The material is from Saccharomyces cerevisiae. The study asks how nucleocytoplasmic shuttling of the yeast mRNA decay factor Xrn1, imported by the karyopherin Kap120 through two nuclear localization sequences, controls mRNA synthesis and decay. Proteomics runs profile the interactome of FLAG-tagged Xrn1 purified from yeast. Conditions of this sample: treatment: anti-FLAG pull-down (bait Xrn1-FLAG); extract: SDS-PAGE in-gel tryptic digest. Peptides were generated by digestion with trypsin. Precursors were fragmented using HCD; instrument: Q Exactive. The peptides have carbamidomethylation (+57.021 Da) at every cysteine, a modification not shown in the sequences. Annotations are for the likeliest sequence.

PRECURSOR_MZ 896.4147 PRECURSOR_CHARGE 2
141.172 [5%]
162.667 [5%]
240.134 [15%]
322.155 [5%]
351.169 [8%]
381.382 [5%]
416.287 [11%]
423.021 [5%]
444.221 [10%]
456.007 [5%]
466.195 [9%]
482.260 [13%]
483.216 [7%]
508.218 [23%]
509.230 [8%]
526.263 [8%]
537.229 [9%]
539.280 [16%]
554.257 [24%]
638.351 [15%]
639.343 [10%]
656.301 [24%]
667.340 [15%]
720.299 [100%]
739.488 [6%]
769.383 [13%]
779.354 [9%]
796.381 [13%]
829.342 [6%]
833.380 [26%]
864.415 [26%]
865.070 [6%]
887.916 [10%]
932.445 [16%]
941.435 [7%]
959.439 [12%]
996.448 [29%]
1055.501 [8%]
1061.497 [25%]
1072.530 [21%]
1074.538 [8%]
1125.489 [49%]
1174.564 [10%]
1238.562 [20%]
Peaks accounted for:
y2	322.155
y4	508.218
y6	720.299
y7	833.380
y8	996.448
y9	1125.489
y10	1238.562
b2	240.134
b4	483.216
b5	554.257
b6	667.340
b7	796.381
b8	959.439
b9	1072.530
y4-CH4SO	444.221
y6-CH4SO	656.301
y7-CH4SO	769.383
y8-CH4SO	932.445
b3-H2O	351.169
b4-NH3	466.195
b5-NH3	537.229
b7-NH3	779.354
b8-H2O	941.435
b9-NH3	1055.501
a5	526.263
a6	639.343
precursor-CH4SO++	864.415
Peptide: [Gln->pyro-Glu]-QKENAIEYLPDGEM[Oxidation]R - 99%
Molecular formula: C76H118N20O28S
Bonds covered: 9 of 14
Source protein: Large subunit GTPase 1 (LSG1, P53145)
Location: 38-52
Measured neutral mass: 1790.815 Da
Order not fixed by the main ion series: Q1-K2, E3-N4, P10-D11, G12-E13, M14-R15